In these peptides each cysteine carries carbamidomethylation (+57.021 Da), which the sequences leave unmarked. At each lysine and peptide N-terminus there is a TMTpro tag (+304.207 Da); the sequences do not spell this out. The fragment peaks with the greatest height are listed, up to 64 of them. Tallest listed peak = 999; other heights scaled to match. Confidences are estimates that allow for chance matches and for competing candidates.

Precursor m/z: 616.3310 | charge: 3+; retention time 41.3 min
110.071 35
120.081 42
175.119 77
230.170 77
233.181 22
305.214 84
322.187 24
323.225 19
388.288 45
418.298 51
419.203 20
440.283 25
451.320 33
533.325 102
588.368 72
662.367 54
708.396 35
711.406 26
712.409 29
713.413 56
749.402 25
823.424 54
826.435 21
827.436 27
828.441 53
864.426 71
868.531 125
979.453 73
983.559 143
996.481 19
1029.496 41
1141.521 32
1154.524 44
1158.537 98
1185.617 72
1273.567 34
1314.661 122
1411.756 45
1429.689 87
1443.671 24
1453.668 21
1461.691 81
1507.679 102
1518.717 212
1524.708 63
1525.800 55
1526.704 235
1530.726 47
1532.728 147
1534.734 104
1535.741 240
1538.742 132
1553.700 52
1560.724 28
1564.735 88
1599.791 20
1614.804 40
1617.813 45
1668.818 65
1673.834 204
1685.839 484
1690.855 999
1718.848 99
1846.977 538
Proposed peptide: LDESDDKNFR, 0.99
Modifications: only the fixed ones
Calculated monoisotopic mass: 1845.9718 Da
Mass error: -0.3 ppm
Bond coverage: 9 of 9
Protein's organism: Rattus norvegicus
Precursor neutral mass: 1845.971 Da
Stretches of unproven order: none
Fragment ions:
1846.977,prec
983.559,y5
868.531,y4
1314.661,y8
533.325,b2
1429.689,y9
305.214,cleaved tag
175.119,y1
979.453,b6
1185.617,y7
864.426,b5
1525.800,b8
662.367,b3
418.298,b1
1411.756,b7
120.081,imm F
749.402,b4
322.187,y2
419.203,y3-NH3

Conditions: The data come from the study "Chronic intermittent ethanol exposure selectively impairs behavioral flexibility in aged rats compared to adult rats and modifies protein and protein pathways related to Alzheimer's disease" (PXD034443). Sampled organism(s): Rattus norvegicus. Recorded for this sample: material: hippocampus; time: young adult (8 weeks old at start); tmt mix: ethanol gavage and water gavage rats; fraction: 18. Digest: trypsin. Instrument of acquisition: Q Exactive HF.